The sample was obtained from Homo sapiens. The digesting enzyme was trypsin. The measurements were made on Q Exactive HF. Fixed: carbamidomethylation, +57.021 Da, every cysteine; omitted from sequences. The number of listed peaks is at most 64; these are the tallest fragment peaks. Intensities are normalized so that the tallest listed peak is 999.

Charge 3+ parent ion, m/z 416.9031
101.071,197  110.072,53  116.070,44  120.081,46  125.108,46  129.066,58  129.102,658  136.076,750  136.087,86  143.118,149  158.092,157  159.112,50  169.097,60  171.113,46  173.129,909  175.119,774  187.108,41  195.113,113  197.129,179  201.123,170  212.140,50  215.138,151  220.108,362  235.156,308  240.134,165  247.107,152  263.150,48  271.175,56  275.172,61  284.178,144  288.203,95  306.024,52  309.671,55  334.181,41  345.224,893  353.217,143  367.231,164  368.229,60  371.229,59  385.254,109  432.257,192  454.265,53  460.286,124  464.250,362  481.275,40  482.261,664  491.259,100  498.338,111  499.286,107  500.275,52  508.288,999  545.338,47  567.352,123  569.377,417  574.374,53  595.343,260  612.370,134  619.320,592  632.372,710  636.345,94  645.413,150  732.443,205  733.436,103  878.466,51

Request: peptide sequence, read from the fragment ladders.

The neutral mass of the precursor (m/z 416.9031, 3+) is 1247.687 Da.

y ladder from the C-terminus, baseline water + proton = 19.018:
y1 175.119: +156.101 = R
y2 288.203: +113.084 = L/I
y3 345.224: +57.021 = G
y4 508.288: +163.064 = Y
y5 636.345: +128.057 = Q
y7 878.466: +242.121 = a gap (could be E + L/I, or K + N, or N + Q, in either order)
From the last y ion to the intact peptide (MH+): 370.23 = a stretch of undetermined residues

b ions, from the N-terminus, starting at a proton (1.007):
b ion 371.229: +370.222 = a stretch of undetermined residues
b ion 500.275: +129.046 = E

Between the cleavages of b 500.275 and y 636.345, by the precursor mass: 113.08 = L/I

What the steps support is [370.222]ELQYGLR; they leave the rest open. L is written for L/I.

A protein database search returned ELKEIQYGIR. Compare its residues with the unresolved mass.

The gap of 370.222 is ELK, calculated 370.222.
The whole peptide comes to 1247.687 Da, against 1247.687 measured.

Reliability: very strong
Matched peaks: {"y4": 508.288, "y3": 345.224, "y1": 175.119, "imm Y": 136.076, "b4-H2O": 482.261, "y5-NH3": 619.320, "b5-H2O": 595.343, "imm Q": 101.071, "y1-NH3": 158.092, "a2": 215.138, "internal GI-CO": 143.118, "b3-H2O": 353.217, "internal KEIQ": 499.286, "y4-NH3": 491.259, "y2": 288.203, "y5": 636.345, "b3": 371.229, "y2-NH3": 271.175, "b4": 500.275, "y7": 878.466, "internal GI": 171.113}